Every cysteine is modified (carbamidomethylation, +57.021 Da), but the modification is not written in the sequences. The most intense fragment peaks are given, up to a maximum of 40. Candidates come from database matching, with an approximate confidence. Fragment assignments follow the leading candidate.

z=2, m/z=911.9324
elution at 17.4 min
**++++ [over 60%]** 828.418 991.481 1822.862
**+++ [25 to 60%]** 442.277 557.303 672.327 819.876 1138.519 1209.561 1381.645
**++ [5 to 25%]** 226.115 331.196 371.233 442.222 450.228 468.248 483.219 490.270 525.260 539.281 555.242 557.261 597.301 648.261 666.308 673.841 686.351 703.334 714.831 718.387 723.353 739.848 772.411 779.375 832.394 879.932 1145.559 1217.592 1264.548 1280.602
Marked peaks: 371.233 -> y3 +PVR, 442.277 -> y4 +A, 557.303 -> y5 +D, 672.327 -> y6 +D, 828.418 -> y8 +GV, 991.481 -> y9 +Y, 1138.519 -> y10 +M[+15.9949], 1209.561 -> y11 +A, 1280.602 -> y12 +A, 1381.645 -> y13 +T, 819.876 -> y15^2 +EQ, 442.222 -> b4, 832.394 -> b8, 1145.559 -> y11-64, 525.260 -> b5-18, 879.932 -> precursor-64^2, 1822.862 -> precursor
Plausible peptides:
* IAEQTAAM[+15.9949]YGVDDAPVR (confident, 99%)
Modified residues: oxidation on M8
Elemental formula: C77H123N21O28S
Monoisotopic mass: 1821.8567 Da
Error: -3.5 ppm
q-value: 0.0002
Measured neutral mass: 1821.850 Da

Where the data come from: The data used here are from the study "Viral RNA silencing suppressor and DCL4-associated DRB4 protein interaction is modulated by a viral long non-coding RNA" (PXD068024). The analysed material came from Nicotiana benthamiana. Recorded for this sample: material: leaf; treatment: TurboID-EYFP-p14 (bait); extract: streptavidin enrichment of biotinylated proteins; dose: 200 µM biotin; time: 40 h post-infiltration plus 6 h biotin; method: timsTOF Pro 2, DDA. Digest: trypsin.